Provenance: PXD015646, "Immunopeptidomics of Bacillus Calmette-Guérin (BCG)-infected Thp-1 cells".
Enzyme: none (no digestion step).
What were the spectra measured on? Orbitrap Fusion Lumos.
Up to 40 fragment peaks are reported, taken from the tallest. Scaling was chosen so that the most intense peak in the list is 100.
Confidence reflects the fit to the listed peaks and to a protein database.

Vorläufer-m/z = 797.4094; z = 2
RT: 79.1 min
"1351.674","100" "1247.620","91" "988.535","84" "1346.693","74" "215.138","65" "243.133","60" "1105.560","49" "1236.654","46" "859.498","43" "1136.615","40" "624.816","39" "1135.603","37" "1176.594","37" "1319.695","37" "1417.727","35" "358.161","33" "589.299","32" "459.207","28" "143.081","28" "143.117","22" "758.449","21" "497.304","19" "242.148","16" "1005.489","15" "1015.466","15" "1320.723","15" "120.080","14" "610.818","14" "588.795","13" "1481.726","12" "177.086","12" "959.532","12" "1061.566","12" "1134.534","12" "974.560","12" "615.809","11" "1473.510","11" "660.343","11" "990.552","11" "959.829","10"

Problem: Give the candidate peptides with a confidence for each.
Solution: {"IEDTFETLRAAVAAS": "99%"}

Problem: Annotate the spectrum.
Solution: 120.08 -> imm F, 143.08 -> internal-AA, 177.09 -> y2, 215.14 -> a2, 242.15 -> internal-AAV, 243.13 -> b2, 358.16 -> b3, 459.21 -> b4, 588.80 -> b10^2, 615.81 -> b11-17^2, 758.45 -> y8, 859.50 -> y9, 988.54 -> y10, 1105.56 -> b9, 1135.60 -> y11, 1136.62 -> y11 iso1, 1176.59 -> b10, 1236.65 -> y12, 1247.62 -> b11, 1346.69 -> b12, 1351.67 -> y13, 1417.73 -> b13

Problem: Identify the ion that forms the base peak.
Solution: The peak at m/z 1351.674 is assigned to y13, which represents the last 13 residues (DTFETLRAAVAAS), charge 1+.

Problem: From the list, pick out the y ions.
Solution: y2, y8, y9, y10, y11, y12 and y13.